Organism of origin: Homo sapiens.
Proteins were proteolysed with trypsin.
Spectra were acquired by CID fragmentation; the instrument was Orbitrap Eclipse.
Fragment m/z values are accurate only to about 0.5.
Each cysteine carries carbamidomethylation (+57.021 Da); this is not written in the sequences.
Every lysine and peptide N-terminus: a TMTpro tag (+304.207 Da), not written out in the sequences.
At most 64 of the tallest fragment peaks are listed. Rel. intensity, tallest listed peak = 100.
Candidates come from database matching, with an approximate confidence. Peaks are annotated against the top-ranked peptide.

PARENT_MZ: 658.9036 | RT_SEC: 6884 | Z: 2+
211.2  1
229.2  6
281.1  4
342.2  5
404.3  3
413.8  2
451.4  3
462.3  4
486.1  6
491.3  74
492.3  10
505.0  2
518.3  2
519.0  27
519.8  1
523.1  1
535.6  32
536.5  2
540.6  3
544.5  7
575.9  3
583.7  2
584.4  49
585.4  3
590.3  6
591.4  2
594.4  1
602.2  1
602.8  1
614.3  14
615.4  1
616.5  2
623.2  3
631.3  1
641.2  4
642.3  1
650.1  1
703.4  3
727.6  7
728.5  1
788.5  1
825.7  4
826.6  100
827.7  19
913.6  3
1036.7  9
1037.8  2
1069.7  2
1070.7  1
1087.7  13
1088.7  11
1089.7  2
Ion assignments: y2 +MM 281.1, y4 +PI 491.3, y5 +V 590.3, y6 +I 703.4, y8 +PI 913.6, b1 +V 404.3, b3 +PI 614.3, b4 +I 727.6, b5 +V 826.6, b7 +PI 1036.7, y4+i 492.3, y5+i 591.4, b3+i 615.4, b4+i 728.5, b5+i 827.7, b7+i 1037.8
Peptide call: VPIIVPIMM
Conf.: high
PTMs: only the fixed ones | Elemental formula: C56[13C]7H110N10[15N]2O13S2 | Monoisotopic mass: 1315.7932 Da | Precursor mass error: -0.4 ppm | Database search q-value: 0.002